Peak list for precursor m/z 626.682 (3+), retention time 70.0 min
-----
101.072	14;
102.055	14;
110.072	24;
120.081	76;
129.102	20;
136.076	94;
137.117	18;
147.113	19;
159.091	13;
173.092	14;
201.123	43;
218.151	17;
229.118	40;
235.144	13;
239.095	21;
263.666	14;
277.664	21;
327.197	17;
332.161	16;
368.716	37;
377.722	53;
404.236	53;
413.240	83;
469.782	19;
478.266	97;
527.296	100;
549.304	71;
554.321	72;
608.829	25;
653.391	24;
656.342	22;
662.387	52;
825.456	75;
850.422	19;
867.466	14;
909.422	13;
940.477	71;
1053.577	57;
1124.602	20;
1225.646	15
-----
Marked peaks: 147.113 [y1], 218.151 [y2], 478.266 [y4], 549.304 [y5], 662.387 [y6], 825.456 [y7], 940.477 [y8], 1124.602 [y10], 1225.646 [y11], 554.321 [b4], 277.664 [b4++], 653.391 [b5], 327.197 [b5++], 377.722 [b6++], 413.240 [b7++], 469.782 [b8++], 1053.577 [b9], 527.296 [b9++], 608.829 [b10++], 129.102 [y1-H2O], 201.123 [y2-NH3], 368.716 [b6-H2O++], 404.236 [b7-H2O++], 173.092 [int(TA)], 229.118 [int(LD)], 332.161 [int(APY)], 110.072 [immonium H], 120.081 [immonium F], 136.076 [immonium Y]
What it could be:
1. FRLHVTALDYLAPYAK [very high]
Mods: none | Chemical formula: C90H136N22O22 | Calculated monoisotopic mass: 1877.0200 Da | Bond coverage: 11 of 15 | From protein: 60S ribosome subunit biogenesis protein NIP7 homolog (NIP7, Q9Y221) | Position in protein: 79-94 | Organism: Homo sapiens | Precursor neutral mass: 1877.024 Da

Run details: The biological source of the sample is Homo sapiens. The sample: strain: Jurkat; extract: K-GG peptide immunoprecipitation; method: SILAC triple labelling (light/medium/heavy), basic reversed-phase fractionation; fraction: basic reversed-phase fraction 3. Proteolysis: trypsin. The spectra were recorded with HCD fragmentation.